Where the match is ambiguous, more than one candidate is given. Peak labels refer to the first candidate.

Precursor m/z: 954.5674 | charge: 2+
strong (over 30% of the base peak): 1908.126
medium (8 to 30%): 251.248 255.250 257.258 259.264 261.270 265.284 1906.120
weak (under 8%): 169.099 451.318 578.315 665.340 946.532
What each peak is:
451.318  y1
578.315  b3
665.340  b4
946.532  b7
1908.126  p
Candidates:
1. [+304.2071]-ASDSPALAIEVVK[+304.2071] 90%
Molecular formula: C73[13C]14H148N16[15N]4O26 | Error: -1.2 ppm | Cleavages seen: 4 of 12 | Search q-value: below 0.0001 | Organism: Cricetulus griseus | Measured neutral mass: 1907.120 Da

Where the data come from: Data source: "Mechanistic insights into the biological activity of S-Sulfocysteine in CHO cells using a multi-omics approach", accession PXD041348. This one is from Cricetulus griseus. Proteins were proteolysed with trypsin. The spectra were recorded on timsTOF Pro.